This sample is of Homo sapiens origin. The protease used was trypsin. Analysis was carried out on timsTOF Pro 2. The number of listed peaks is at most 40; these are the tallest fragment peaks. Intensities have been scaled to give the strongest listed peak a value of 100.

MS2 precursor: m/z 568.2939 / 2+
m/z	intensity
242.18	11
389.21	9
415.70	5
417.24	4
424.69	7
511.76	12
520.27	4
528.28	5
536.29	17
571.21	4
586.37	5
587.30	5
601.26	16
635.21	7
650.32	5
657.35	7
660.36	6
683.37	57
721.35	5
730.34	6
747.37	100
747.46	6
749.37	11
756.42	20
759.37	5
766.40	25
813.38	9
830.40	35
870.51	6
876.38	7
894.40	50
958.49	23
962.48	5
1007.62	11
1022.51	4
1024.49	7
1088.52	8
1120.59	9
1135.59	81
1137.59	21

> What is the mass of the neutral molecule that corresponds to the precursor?
M = (m/z − 1.00728) × 2 = 1134.573 Da.

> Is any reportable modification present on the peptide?
Yes, specifically oxidation on M3 and oxidation on M6.

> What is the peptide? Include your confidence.
LKM[+15.9949]PEM[+15.9949]NIK, 99%

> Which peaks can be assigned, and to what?
747.37 y6
1135.59 precursor
683.37 y6-CH4SO
894.40 y7
830.40 y7-CH4SO
958.49 y8-CH4SO
536.29 precursor-CH4SO++
601.26 internal-PEM[+15.9949]NI
511.76 y8++
242.18 b2
876.38 b7
730.34 y6-NH3
650.32 y5
1022.51 y8

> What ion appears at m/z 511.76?
The identity of the m/z 511.76 peak is y8++: the last 8 residues (KMPEMNIK), charge 2+.

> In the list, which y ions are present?
y5, y6, y7 and y8.